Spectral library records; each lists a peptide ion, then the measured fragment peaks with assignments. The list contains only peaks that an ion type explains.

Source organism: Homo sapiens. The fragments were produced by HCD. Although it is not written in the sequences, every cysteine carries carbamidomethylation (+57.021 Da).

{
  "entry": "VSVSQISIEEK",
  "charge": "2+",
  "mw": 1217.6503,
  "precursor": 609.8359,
  "mass": [129.103,130.087,147.113,159.114,169.098,173.129,187.109,201.124,216.099,256.131,258.146,259.093,268.167,274.141,276.157,286.177,297.156,315.168,329.183,330.167,355.199,373.211,387.189,402.201,405.200,414.729,416.215,458.738,459.209,467.252,483.256,508.274,518.284,605.316,614.360,718.401,828.449,829.432,846.462,915.484,916.472,933.493,1014.546,1032.561,1101.584,1119.596],
  "intensity": [4,2,5,36,8,1,40,1,13,2,6,1,22,4,10,1,4,6,7,2,3,3,16,2,11,5,3,3,2,3,1,1,9,50,1,41,3,10,20,7,4,100,1,34,4,28],
  "ion": ["y(1)-H2O","y(1)-NH3","y(1)","a(2)","b(2)-H2O","int. IS-CO","b(2)","int. IS","int. SQ","int. SVS-H2O","y(2)-H2O","int. EE","b(3)-H2O","int. SVS","y(2)","b(3)","int. VSQ-H2O","int. VSQ","int. SQI","int. SIE","b(4)-H2O","b(4)","y(3)-H2O","int. SVSQ","y(3)","y(7)-H2O(2+)","int. SQIS","y(8)-NH3(2+)","int. SIEE","y(8)(2+)","b(5)-H2O","y(9)-NH3(2+)","y(4)","y(5)","b(6)","y(6)","y(7)-H2O","y(7)-NH3","y(7)","y(8)-H2O","y(8)-NH3","y(8)","y(9)-H2O","y(9)","y(10)-H2O","y(10)"]
}
Confidence: 99%

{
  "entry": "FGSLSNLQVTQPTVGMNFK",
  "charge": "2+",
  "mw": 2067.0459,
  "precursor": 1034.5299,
  "mass": [101.071,104.054,120.081,129.103,147.113,292.130,294.183,356.194,408.225,596.286,695.353,719.367,875.439,893.455,1004.479,1122.557,1221.631,1332.670,1349.683,1462.778],
  "intensity": [11,6,38,45,11,30,8,7,10,49,8,9,8,100,12,49,33,13,15,9],
  "ion": ["Q immonium","M immonium","F immonium","y(1)-H2O","y(1)","b(3)","y(2)","int. NLQ","y(3)","y(5)","y(6)","b(7)","y(8)-H2O","y(8)","y(9)-NH3","y(10)","y(11)","y(12)-NH3","y(12)","y(13)"]
}
Confidence: 99%

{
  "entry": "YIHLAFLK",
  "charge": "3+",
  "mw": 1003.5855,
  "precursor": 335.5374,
  "mass": [110.072,120.082,129.103,130.087,136.076,147.114,185.129,191.119,204.138,219.114,223.157,242.187,249.161,251.151,260.198,322.189,332.199,364.236,364.728,396.205,407.268,414.216,421.271,435.274,445.285,469.258,478.305,527.301,591.390,598.338,728.455,745.409],
  "intensity": [25,25,22,22,100,30,3,3,2,5,14,3,5,39,18,5,13,8,57,6,15,23,15,5,2,11,20,4,34,6,7,2],
  "ion": ["H immonium","F immonium","y(1)-H2O","y(1)-NH3","Y immonium","y(1)","int. LA","int. AF-CO","y(3)(2+)","int. AF","int. IH-CO","y(2)-H2O","a(2)","int. IH","y(2)","int. HLA","int. LAF","int. IHL","y(6)(2+)","b(3)-H2O","y(3)","b(3)","y(7)(2+)","int. IHLA","int. LAFL","int. HLAF","y(4)","b(4)","y(5)","b(5)","y(6)","b(6)"]
}
Confidence: 99%

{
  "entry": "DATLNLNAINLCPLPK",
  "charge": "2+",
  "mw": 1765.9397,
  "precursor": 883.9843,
  "mass": [129.103,147.114,159.077,187.073,226.156,244.167,270.110,288.121,299.173,371.177,383.195,413.217,454.306,497.236,498.225,515.247,610.317,614.338,628.337,727.427,813.404,841.468,954.553,1025.587,1139.631,1140.632,1252.734,1366.754,1367.756],
  "intensity": [16,17,21,21,14,100,67,58,12,15,31,10,55,17,21,12,10,30,16,13,11,41,23,24,38,42,14,16,18],
  "ion": ["y(1)-H2O","y(1)","a(2)","b(2)","y(2)-H2O","y(2)","b(3)-H2O","b(3)","int. LNA","int. LCP","b(4)-H2O","int. NLNA","y(4)","b(5)-H2O","b(5)-NH3","b(5)","b(6)-H2O","y(5)","b(6)","y(6)","b(8)","y(7)","y(8)","y(9)","y(10)","y(10) isotope","y(11)","y(12)","y(12) isotope"]
}
Confidence: 99%